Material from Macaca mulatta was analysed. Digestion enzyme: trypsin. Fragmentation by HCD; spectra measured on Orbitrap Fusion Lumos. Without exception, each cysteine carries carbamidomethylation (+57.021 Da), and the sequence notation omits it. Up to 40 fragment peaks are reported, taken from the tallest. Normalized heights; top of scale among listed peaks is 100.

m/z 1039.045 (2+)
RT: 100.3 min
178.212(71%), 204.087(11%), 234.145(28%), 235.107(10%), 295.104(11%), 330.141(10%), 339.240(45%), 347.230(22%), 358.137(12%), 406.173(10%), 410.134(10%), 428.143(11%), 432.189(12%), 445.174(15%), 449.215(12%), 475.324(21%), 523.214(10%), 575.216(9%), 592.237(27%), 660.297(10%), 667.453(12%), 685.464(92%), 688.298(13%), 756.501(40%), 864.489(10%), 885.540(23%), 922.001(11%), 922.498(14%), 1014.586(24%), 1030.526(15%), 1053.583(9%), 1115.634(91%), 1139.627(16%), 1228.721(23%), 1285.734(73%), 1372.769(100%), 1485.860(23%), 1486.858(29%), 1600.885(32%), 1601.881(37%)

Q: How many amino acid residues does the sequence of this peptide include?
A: 20 residues.

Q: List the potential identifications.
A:
#1 FSNGADLSGITEEAPLKLSK, 99%

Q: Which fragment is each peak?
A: {"y2": 234.145, "b2": 235.107, "int. SNGA": 330.141, "int. PLK": 339.240, "y3": 347.230, "int. NGAD": 358.137, "b4": 406.173, "y4": 475.324, "b6-NH3": 575.216, "b6": 592.237, "y6-H2O": 667.453, "y6": 685.464, "b7-NH3": 688.298, "y7": 756.501, "y8": 885.540, "y18++": 922.001, "y18++ 13C": 922.498, "y9": 1014.586, "prec-NH3++": 1030.526, "y10": 1115.634, "y11": 1228.721, "y12": 1285.734, "y13": 1372.769, "y14": 1485.860, "y14 13C": 1486.858, "y15": 1600.885, "y15 13C": 1601.881}

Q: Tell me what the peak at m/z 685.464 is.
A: The peak at m/z 685.464 is assigned to y6, which represents the last 6 residues (PLKLSK), charge 1+.

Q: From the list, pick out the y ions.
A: y2, y3, y4, y6, y7, y8, y9, y10, y11, y12, y13, y14, y15 and y18.